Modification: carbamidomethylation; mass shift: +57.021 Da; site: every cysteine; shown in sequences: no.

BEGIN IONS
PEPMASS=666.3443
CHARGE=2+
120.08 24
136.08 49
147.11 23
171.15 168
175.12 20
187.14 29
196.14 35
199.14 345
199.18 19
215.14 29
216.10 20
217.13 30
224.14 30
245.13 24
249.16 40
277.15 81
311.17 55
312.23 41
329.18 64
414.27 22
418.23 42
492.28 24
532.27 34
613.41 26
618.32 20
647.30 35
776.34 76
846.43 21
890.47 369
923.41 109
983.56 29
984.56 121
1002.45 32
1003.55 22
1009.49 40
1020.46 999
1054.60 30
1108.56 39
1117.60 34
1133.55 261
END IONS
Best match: VVLPFEDNPSSK
Conf.: 0.99
Formula: C60H94N14O20
Share of listed intensity explained: 64%
Fragment matches: Imm-F 120.08, y1 147.11, a2 171.15, b2 199.14, internal-PF-CO 217.13, internal-PF 245.13, b3 312.23, y4 418.23, y5 532.27, y6 647.30, y7 776.34, y8 923.41, y9-H2O 1002.45, y9 1020.46, y10 1133.55

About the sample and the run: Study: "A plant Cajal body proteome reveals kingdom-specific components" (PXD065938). Organism of origin: Nicotiana benthamiana. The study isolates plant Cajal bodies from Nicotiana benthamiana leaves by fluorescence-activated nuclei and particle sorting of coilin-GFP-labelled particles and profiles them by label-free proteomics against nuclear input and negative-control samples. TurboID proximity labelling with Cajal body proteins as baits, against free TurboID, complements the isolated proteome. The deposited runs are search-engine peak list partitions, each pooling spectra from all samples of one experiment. Recorded for this sample: material: leaf nuclear fractions and isolated Cajal bodies; extract: fluorescence-activated sorted nuclei and particles, crosslink reversed; method: label-free, Orbitrap Exploris 480, top20 HCD; pooled peak list. Proteins were cut into peptides with trypsin. Processing: isotope clusters collapsed and converted to charge 1; other peaks left as measured.